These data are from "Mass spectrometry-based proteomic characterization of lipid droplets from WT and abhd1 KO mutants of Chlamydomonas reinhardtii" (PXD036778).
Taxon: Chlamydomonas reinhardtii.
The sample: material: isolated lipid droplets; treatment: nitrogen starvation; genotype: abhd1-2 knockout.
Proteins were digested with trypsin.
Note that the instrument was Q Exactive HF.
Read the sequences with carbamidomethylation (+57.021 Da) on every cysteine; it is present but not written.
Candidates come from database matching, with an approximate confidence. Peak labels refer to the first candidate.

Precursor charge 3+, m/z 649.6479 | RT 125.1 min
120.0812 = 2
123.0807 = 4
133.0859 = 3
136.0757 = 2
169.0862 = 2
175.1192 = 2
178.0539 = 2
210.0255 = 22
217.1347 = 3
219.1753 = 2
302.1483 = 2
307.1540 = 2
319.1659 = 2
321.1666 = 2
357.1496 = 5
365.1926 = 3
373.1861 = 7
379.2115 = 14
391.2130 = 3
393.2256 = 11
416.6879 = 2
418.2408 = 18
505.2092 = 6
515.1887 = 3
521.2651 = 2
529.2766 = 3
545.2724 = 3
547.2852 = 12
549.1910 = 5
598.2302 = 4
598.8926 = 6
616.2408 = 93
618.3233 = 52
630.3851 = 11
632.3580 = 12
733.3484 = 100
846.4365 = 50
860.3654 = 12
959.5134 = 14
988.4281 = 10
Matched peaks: y1 +R 175.1192, y4 +VSG 418.2408, y5 +E 547.2852, y6 +A 618.3233, y7 +D 733.3484, y8 +L 846.4365, y9 +L 959.5134, b5 616.2408, b7 +PF 860.3654, b8 +Q 988.4281, y3-NH3 302.1483, y5-H2O 529.2766, b5-H2O 598.2302, int QPF 373.1861, imm(F) 120.0812
Putative peptide: TPECQPFQLLDAEVSGR, confident
Precursor error: +0.8 ppm | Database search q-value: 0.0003 | Organism: Chlamydomonas reinhardtii | Stretches of unproven order: T1-Q5, P6-F7, V14-G16